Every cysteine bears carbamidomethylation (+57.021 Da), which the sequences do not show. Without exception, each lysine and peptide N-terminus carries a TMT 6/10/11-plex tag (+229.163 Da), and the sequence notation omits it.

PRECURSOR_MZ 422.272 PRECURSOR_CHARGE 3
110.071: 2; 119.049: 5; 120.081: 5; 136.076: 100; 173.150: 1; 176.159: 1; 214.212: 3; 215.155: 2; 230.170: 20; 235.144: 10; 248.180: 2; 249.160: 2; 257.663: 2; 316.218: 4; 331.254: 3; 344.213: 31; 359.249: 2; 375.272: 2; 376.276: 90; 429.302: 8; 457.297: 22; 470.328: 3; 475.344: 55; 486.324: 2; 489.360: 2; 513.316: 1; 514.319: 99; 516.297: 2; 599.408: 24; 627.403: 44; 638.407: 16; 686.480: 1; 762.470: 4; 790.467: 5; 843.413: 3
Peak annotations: 136.076 = immonium Y | 514.319 = b3 | 376.276 = y1 | 475.344 = y2 | 627.403 = b4 | 344.213 = b1 | 599.408 = a4 | 457.297 = b2 | 230.170 = whole tag | 638.407 = y3 | 429.302 = a2 | 790.467 = b5 | 762.470 = a5 | 316.218 = a1 | 359.249 = y1-NH3 | 486.324 = a3
Ranking:
  NLGLYVK	secure
Elemental formula: C54[13C]8H103N11[15N]2O14
Calculated mass: 1263.7957 Da
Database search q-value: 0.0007
Source protein: Neutral alpha-glucosidase AB (GANAB, Q14697)
Neutral mass: 1263.794 Da
Order not shown by the fragments: none

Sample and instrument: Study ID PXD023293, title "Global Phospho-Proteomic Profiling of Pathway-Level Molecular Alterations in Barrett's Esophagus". The biological source of the sample is Homo sapiens. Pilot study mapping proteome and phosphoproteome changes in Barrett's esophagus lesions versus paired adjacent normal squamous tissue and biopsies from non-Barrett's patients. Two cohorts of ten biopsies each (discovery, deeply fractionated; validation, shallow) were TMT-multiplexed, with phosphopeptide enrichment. Sample conditions: material: esophageal biopsy; multiplexed: Barrett's esophagus, paired adjacent normal and non-Barrett's control biopsies. Protein cleavage by trypsin. The measurements were made on Q Exactive HF-X. Fragments with a clear isotope pattern were recalculated as singly charged ions.